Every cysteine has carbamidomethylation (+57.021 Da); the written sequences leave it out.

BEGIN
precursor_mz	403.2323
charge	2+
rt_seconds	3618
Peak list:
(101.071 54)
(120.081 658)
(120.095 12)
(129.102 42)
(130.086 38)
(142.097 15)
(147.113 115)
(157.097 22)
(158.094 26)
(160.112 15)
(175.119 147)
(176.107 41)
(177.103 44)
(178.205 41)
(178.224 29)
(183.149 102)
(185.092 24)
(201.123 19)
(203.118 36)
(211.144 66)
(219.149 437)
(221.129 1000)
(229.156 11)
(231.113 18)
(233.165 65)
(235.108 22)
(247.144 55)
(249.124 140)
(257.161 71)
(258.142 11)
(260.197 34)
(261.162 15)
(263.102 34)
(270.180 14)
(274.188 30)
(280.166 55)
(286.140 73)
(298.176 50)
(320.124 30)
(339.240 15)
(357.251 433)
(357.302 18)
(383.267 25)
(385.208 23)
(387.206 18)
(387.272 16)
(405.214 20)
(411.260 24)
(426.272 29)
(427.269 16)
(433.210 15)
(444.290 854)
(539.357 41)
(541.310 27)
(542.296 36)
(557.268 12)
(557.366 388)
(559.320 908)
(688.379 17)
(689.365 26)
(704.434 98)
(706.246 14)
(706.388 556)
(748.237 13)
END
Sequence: VFDGLVR
Est. probability: 99%
Next best: nothing close
PTMs: none
Error: +0.8 ppm
Explained intensity: 56%
Backbone bonds with an ion: 6 of 6
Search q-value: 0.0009
Order not fixed by the main ion series: none
Matched peaks: y5 at 559.320 | y4 at 444.290 | immonium F at 120.081 | y6 at 706.388 | a2 at 219.149 | y1 at 175.119 | int DGL at 286.140 | y2-NH3 at 257.161 | y5^2+ at 280.166 | b2 at 247.144 | y5-NH3 at 542.296 | int FD at 263.102 | y2 at 274.188 | int FDG at 320.124 | y5-H2O at 541.310 | y6-NH3 at 689.365 | y1-NH3 at 158.094 | int DGLV at 385.208 | int FD-CO at 235.108 | y6-H2O at 688.379 | y3 at 387.272 | y4-NH3 at 427.269 | int FDGL at 433.210 | int GLV at 270.180

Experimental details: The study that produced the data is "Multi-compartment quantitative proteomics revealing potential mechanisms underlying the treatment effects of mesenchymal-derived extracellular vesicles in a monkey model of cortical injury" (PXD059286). The material is from Macaca mulatta. Conditions of this sample: material: depleted plasma; health: cortical injury of primary motor cortex; time: 14 days after injury (before second infusion). Protease: trypsin. Measured on Orbitrap Fusion Lumos (HCD).